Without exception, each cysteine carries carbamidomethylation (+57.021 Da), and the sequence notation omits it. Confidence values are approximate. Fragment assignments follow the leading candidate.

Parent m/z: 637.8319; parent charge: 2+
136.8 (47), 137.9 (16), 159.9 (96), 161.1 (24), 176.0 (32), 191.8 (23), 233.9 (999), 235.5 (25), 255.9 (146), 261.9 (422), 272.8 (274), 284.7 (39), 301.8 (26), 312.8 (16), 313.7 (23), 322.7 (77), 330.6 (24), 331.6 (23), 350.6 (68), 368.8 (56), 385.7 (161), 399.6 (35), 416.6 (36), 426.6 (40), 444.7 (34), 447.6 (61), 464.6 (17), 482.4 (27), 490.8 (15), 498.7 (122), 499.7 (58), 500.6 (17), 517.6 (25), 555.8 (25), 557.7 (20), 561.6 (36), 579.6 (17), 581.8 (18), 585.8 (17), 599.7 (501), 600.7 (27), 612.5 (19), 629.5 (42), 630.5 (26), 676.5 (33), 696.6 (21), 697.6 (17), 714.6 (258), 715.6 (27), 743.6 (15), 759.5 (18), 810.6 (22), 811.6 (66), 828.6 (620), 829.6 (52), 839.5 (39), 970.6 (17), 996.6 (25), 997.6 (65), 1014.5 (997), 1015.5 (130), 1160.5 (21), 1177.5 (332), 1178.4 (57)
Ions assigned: y_8 at 1014.5 | y_7 at 828.6 | y_5 at 599.7 | y_9 at 1177.5 | y_6 at 714.6 | y_3 at 385.7 | y_8 13C at 1015.5 | y_4 at 498.7 | y_7-NH3 at 811.6 | b_3 at 447.6 | y_9 13C at 1178.4 | y_7 13C at 829.6 | b_4 at 561.6 | b_5 at 676.5 | y_6 13C at 715.6 | y_5 13C at 600.7 | y_7-H2O at 810.6 | y_6-H2O at 696.6 | b_6-H2O at 759.5
Proposed peptide: PYWNDTILPR, probability 99%
PTMs: none
Elemental formula: C60H87N15O16
Calculated monoisotopic mass: 1273.6455 Da
Precursor mass error: +2.9 ppm
Specificity: one end was not made by the enzyme
Order taken from the database: L8-R10

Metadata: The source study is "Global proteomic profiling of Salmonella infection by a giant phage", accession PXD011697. The sample was taken from Salmonella phage SPN3US. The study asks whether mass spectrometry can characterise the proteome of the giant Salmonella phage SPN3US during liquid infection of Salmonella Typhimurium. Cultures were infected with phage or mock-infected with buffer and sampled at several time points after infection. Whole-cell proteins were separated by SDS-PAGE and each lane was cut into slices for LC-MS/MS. Cleaved with trypsin. Which instrument? Orbitrap Fusion Lumos. MS2 resolution: low (0.5 m/z tolerance).